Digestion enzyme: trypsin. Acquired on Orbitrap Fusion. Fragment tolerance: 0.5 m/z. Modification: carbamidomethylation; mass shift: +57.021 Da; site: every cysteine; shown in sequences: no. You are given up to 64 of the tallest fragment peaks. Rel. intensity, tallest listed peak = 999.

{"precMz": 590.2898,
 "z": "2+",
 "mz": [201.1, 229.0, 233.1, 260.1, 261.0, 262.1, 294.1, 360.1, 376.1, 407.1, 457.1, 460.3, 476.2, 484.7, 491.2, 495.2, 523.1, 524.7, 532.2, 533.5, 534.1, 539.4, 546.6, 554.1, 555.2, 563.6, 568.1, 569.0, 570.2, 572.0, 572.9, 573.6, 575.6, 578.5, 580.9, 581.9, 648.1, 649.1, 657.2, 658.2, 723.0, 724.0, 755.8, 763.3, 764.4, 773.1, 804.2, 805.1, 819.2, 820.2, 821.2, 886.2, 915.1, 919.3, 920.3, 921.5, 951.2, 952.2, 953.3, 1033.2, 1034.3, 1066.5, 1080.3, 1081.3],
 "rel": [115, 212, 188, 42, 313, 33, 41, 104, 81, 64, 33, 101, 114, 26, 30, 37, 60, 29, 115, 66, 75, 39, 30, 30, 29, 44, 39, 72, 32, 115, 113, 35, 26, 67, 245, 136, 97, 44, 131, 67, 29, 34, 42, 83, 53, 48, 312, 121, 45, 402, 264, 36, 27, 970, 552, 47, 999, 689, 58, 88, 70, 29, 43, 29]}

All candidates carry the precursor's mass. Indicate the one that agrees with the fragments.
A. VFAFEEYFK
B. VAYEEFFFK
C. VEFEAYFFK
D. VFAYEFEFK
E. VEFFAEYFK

Select E (VEFFAEYFK).

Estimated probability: 99%
Interpreted peaks: 294.1 [y2], 457.1 [y3], 657.2 [y5], 804.2 [y6], 951.2 [y7], 476.2 [y7 2+], 1080.3 [y8], 229.0 [b2], 376.1 [b3], 523.1 [b4], 886.2 [b7], 1033.2 [b8], 568.1 [y4-H2O], 569.0 [y4-NH3], 201.1 [a2], 580.9 [precursor-H2O 2+], 570.2 [y4-NH3 isotope], 658.2 [y5 isotope], 805.1 [y6 isotope], 952.2 [y7 isotope], 1034.3 [b8 isotope], 1081.3 [y8 isotope]